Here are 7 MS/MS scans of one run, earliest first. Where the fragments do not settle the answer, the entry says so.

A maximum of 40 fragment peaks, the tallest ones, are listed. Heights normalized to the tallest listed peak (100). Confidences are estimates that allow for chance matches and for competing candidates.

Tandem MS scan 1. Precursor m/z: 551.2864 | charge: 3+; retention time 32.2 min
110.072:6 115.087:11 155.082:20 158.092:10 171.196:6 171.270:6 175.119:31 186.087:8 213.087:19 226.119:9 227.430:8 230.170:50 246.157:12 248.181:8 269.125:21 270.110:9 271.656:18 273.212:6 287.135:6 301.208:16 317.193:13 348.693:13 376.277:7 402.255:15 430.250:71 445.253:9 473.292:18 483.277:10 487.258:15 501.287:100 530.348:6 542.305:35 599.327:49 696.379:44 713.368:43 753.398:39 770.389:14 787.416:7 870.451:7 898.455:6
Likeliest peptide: [+229.1629]-AEAPDGQGPGPQAAR at M+1 [99%]
Chemical formula: C66[13C]4H112N21[15N]O24
Protein: Protein phosphatase 1 regulatory subunit 12C (PPP1R12C, Q9BZL4)
Observed mass: 1650.837 Da (M+1 peak)
Fragment matches: b(3) at 501.287, b(2) at 430.250, whole tag at 230.170, y(6) at 599.327, y(7) at 696.379, b(5) at 713.368, y(8) at 753.398, y(5) at 542.305, y(1) at 175.119, int(GP) at 155.082, int(PD) at 213.087, y(5)++ at 271.656, a(3) at 473.292, b(1) at 301.208, a(2) at 402.255, b(6) at 770.389, y(3) at 317.193, y(7)++ at 348.693, y(2) at 246.157, y(1)-NH3 at 158.092, b(3)-H2O at 483.277, int(PQ) at 226.119, y(4) at 445.253, int(PDG) at 270.110, int(GQ) at 186.087, a(7) at 870.451, a(1) at 273.212, b(7) at 898.455

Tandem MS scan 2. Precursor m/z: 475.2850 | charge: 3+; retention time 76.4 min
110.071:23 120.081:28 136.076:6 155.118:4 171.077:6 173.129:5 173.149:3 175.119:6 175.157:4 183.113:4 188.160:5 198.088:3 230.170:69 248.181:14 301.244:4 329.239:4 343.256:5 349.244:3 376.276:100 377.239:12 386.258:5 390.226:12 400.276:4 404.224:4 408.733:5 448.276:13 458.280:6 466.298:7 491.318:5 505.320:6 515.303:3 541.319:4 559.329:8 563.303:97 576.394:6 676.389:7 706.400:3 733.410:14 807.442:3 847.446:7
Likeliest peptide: [+229.1629]-FADIGNTVK[+229.1629] at M+1 [99%]
Chemical formula: C59[13C]8H109N13[15N]2O18
Protein: Uridine 5'-monophosphate synthase (UMPS, P11172)
Observed mass: 1422.833 Da (M+1 peak)
Fragment matches: y(1) at 376.276, b(3) at 563.303, whole tag at 230.170, immonium F at 120.081, b(5) at 733.410, b(2) at 448.276, b(1) at 377.239, b(4) at 676.389, b(6) at 847.446, y(3) at 576.394, a(1) at 349.244

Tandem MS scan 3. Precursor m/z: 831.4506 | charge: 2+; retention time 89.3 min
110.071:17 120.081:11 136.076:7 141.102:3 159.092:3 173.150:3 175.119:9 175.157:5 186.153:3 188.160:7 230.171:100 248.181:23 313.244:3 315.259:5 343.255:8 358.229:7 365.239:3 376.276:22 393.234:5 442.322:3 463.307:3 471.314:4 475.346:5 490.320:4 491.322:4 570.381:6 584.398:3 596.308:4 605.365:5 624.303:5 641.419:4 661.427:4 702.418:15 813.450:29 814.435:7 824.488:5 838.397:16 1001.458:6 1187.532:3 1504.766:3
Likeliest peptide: [+229.1629]-YGC[+71.0371]VDYWVK[+229.1629] [70%]
Observed mass: 1660.887 Da
Fragment matches: whole tag at 230.171, y(1) at 376.276, b(5) at 838.397, immonium Y at 136.076, b(6) at 1001.458, y(2) at 475.346, y(4) at 824.488, b(3) at 624.303, b(1) at 393.234, a(3) at 596.308, y(3) at 661.427, a(1) at 365.239, immonium W at 159.092, b(7) at 1187.532

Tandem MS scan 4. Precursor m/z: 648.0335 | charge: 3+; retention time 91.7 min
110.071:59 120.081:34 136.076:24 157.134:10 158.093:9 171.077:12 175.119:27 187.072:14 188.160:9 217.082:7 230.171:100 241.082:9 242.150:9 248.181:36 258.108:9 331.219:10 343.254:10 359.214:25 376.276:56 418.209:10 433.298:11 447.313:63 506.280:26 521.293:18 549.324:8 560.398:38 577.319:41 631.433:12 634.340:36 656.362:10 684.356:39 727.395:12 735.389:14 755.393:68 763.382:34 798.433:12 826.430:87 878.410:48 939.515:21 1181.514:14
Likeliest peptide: [+229.1629]-FGSYAAIQENALAK[+229.1629] at M+1 [95%]
Chemical formula: C83[13C]8H143N19[15N]2O25
Protein: Phospholipase D1 (PLD1, Q13393)
Observed mass: 1941.079 Da (M+1 peak)
Fragment matches: whole tag at 230.171, b(6) at 826.430, b(5) at 755.393, y(2) at 447.313, y(1) at 376.276, b(4) at 684.356, y(3) at 560.398, immonium F at 120.081, immonium Y at 136.076, b(7) at 939.515, b(3) at 521.293, a(5) at 727.395, y(4) at 631.433, a(6) at 798.433, a(4) at 656.362, int(IQ) at 242.150, int(QE) at 258.108, y(8)-H2O++ at 549.324

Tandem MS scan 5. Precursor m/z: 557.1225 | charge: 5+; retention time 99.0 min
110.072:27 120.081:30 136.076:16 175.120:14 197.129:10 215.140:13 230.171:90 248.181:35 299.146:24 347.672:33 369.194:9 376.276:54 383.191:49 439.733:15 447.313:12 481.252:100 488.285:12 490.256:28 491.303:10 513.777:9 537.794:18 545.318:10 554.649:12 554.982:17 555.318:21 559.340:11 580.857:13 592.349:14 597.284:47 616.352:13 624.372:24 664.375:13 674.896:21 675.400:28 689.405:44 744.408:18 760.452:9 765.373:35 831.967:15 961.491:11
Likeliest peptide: [+229.1629]-HDDPALTLVAGLTSNK[+229.1629]PTDK[+229.1629] at M+1 [99%]
Chemical formula: C114[13C]12H209N28[15N]3O38
Protein: Pyridoxal-dependent decarboxylase domain-containing protein 1 (PDXDC1, Q6P996)
Observed mass: 2780.576 Da (M+1 peak)
Fragment matches: b(7)-H2O++ at 481.252, whole tag at 230.171, y(1) at 376.276, b(5)++ at 383.191, b(3) at 597.284, y(4) at 689.405, b(5) at 765.373, b(4)++ at 347.672, b(7)++ at 490.256, y(8)++ iso1 at 675.400, immonium H at 110.072, y(7)++ at 624.372, b(3)++ at 299.146, y(8)++ at 674.896, b(8)-H2O++ at 537.794, b(6)++ at 439.733, y(3) at 592.349, int(LT) at 215.140, y(6)++ at 580.857, b(7)-H2O at 961.491, int(SNK[+229.1629]) at 559.340, int(LT-H2O) at 197.129, y(2) at 491.303

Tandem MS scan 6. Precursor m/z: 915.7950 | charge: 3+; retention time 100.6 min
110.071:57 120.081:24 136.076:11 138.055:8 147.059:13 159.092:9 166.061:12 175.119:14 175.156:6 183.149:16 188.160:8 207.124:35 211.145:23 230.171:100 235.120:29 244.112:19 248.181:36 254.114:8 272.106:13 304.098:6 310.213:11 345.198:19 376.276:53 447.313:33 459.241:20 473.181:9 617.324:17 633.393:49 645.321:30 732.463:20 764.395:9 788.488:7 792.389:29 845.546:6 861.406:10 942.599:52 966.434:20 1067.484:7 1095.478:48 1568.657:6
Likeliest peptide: [+229.1629]-DNWFC[+71.0371]EPC[+71.0371]SNPHPLVWAK[+229.1629] at M+2 [90%]
Protein: MYND-type zinc finger-containing chromatin reader ZMYND8 (ZMYND8, Q9ULU4)
Observed mass: 2744.363 Da (M+2 peak)
Fragment matches: whole tag at 230.171, immonium H at 110.071, y(1) at 376.276, y(6) at 942.599, y(3) at 633.393, b(6) at 1095.478, int(PH-CO) at 207.124, y(2) at 447.313, b(3) at 645.321, b(4) at 792.389, int(PH) at 235.120, immonium F at 120.081, int(PL) at 211.145, b(5) at 966.434, y(4) at 732.463, b(2) at 459.241, int(PC[+71.0371]-CO) at 244.112, b(1) at 345.198, a(3) at 617.324, int(PL-CO) at 183.149, int(PC[+71.0371]) at 272.106, int(PLV) at 310.213, a(4) at 764.395, immonium W at 159.092, int(PC[+71.0371]SN) at 473.181, a(6) at 1067.484, int(C[+71.0371]E) at 304.098, y(5) at 845.546

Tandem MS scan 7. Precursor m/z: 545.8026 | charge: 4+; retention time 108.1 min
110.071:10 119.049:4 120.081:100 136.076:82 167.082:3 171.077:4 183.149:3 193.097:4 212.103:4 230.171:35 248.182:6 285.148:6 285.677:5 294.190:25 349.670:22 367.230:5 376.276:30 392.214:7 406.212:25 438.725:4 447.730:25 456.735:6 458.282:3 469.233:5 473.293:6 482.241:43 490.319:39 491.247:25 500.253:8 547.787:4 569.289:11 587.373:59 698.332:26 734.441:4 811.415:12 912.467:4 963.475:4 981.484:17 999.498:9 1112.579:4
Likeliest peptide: [+229.1629]-HSDELTSLLGYFPNK[+229.1629] at M+1 [99%]
Chemical formula: C94[13C]8H157N21[15N]2O29
Protein: DNA repair protein RAD50 (RAD50, Q92878)
Observed mass: 2179.181 Da (M+1 peak)
Fragment matches: immonium F at 120.081, immonium Y at 136.076, y(3) at 587.373, y(2) at 490.319, whole tag at 230.171, y(1) at 376.276, b(4) at 698.332, b(7)-H2O++ at 491.247, b(6)-H2O++ at 447.730, y(3)++ at 294.190, b(5)++ at 406.212, b(4)++ at 349.670, b(7)-H2O at 981.484, b(5) at 811.415, b(3) at 569.289, immonium H at 110.071, b(7) at 999.498, b(7)++ at 500.253, b(6)++ at 456.735, b(3)++ at 285.148, y(2)-NH3 at 473.293, b(1) at 367.230, y(3)-NH3++ at 285.677, b(6) at 912.467, b(8)-H2O++ at 547.787, int(PN) at 212.103, y(4) at 734.441, b(8) at 1112.579

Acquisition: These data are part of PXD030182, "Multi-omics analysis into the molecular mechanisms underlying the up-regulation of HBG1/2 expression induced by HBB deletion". Organism of origin: Homo sapiens. Sample details: strain: HUDEP2; material: cells; mixed conditions: wild type and HBB knockout. The enzyme used for digestion was trypsin. Acquisition: HCD on LTQ Orbitrap.